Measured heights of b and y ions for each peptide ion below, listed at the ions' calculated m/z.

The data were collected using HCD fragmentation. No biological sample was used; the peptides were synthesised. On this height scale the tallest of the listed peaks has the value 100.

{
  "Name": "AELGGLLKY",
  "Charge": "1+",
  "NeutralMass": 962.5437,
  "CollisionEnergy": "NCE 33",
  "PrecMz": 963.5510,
  "ions": {"541.2980": [100, "b6"], "428.2140": [82, "b5"], "310.1761": [69, "y2"], "423.2602": [36, "y3"], "654.3821": [28, "b7"], "763.4713": [25, "y7"], "201.0870": [23, "b2"], "314.1711": [23, "b3"], "650.3872": [22, "y6"], "593.3657": [13, "y5"], "371.1925": [9, "b4"], "536.3442": [8, "y4"], "782.4771": [8, "b8"], "892.5139": [3, "y8"]}
}

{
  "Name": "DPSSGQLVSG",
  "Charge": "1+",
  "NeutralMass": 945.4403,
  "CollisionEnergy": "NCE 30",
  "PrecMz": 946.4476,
  "ions": {"685.3151": [100, "b7"], "572.2311": [80, "b6"], "784.3835": [51, "b8"], "444.1725": [17, "b5"], "300.1190": [12, "b3"], "387.1510": [10, "b4"], "213.0870": [8, "b2"], "871.4156": [6, "b9"], "503.2824": [4, "y5"]}
}

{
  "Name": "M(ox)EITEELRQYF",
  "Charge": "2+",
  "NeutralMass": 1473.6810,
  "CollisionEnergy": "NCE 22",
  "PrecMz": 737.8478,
  "ions": {"1085.5262": [100, "y8"], "390.1693": [92, "b3"], "655.3083": [78, "b10++"], "573.7766": [70, "b9++"], "277.0853": [61, "b2"], "613.3093": [37, "y4"], "1198.6102": [37, "y9"], "984.4785": [29, "y7"], "1146.5459": [28, "b9"], "329.1496": [26, "y2"], "855.4359": [26, "y6"], "726.3933": [25, "y5"], "1018.4874": [20, "b8"], "491.2170": [17, "b4"], "749.3022": [14, "b6"], "166.0863": [11, "y1"], "457.2082": [10, "y3"], "620.2596": [10, "b5"], "862.3863": [9, "b7"], "509.7473": [4, "b8++"], "1309.6093": [4, "b10"], "599.8088": [3, "y9++"], "1327.6528": [3, "y10"], "543.2667": [1, "y8++"]}
}

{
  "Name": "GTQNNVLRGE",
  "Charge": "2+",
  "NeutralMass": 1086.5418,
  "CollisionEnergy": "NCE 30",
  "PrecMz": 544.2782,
  "ions": {"474.2671": [100, "y4"], "801.4213": [89, "y7"], "361.1830": [65, "y3"], "687.3784": [46, "y6"], "573.3355": [43, "y5"], "929.4799": [22, "y8"], "159.0764": [16, "b2"], "205.0819": [16, "y2"], "465.2436": [15, "y8++"], "883.4744": [10, "b8"], "287.1350": [6, "b3"], "148.0604": [5, "y1"], "401.1779": [4, "b4"], "515.7675": [4, "y9++"], "614.2892": [3, "b6"], "344.1928": [2, "y6++"]}
}

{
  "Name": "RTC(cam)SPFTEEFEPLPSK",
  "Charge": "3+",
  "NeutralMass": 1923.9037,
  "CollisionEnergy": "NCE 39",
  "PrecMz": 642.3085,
  "ions": {"331.1976": [100, "y3"], "505.2188": [51, "b4"], "541.3344": [31, "y5"], "147.1128": [24, "y1"], "234.1448": [23, "y2"], "749.3399": [23, "b6"], "1108.4728": [15, "b9"], "979.4302": [14, "b8"], "817.4454": [9, "y7"], "850.3876": [9, "b7"], "444.2816": [7, "y4"], "418.1867": [6, "b3"], "670.3770": [5, "y6"], "946.4880": [5, "y8"], "425.6974": [4, "b7++"], "271.1708": [2, "y5++"], "602.2715": [2, "b5"], "1384.5837": [2, "b11"]}
}